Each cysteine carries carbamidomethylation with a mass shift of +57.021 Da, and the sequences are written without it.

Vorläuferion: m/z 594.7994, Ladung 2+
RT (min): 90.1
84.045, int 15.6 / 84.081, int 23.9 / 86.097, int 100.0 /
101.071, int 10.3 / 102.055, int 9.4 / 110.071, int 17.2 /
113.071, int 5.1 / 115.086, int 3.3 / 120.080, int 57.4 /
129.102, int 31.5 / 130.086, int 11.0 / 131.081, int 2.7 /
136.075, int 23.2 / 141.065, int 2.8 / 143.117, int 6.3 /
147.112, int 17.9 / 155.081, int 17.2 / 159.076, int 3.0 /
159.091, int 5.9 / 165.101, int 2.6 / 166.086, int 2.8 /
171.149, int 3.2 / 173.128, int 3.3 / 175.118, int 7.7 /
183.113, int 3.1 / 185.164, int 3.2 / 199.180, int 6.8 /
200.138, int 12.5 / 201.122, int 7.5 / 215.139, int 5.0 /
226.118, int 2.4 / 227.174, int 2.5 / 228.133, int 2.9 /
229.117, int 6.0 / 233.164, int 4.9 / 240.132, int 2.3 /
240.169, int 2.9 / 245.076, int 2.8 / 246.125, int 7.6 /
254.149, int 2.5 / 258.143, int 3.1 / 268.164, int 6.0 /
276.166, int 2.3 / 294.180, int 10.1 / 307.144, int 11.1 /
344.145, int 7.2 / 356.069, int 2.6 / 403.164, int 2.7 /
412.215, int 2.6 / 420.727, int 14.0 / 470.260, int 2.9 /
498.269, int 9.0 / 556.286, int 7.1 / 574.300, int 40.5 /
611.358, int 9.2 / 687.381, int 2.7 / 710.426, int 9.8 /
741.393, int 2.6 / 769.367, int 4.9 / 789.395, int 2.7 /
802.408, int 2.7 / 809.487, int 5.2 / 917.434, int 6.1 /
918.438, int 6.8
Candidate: GTLDDIPGLCK
Probability: 0.99
Modifications: only the fixed ones; Chemical formula: C50H85N13O18S; Intensity explained: 45%; Cleavages seen: 8 of 10; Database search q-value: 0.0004; Observed mass: 1187.584 Da
Ions assigned:
84.081: imm(K-NH3)
86.097: imm(L/I)
129.102: y1-H2O+
130.086: y1-NH3+
131.081: a2+
141.065: b2-H2O+
147.112: y1+
159.076: b2+
254.149: b3-H2O+
268.164: int. IPG
307.144: y2+
344.145: int. LDD
574.300: y5+
687.381: y6+
769.367: b8+
802.408: y7+
917.434: y8+
918.438: y8+ 13C

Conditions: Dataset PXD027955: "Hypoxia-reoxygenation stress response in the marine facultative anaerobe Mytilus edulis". The specimen is from Mytilus edulis. The sample: material: digestive gland mitochondria; extract: phosphoprotein enrichment; treatment: normoxic control. Digestion enzyme: trypsin. The data come from Q Exactive.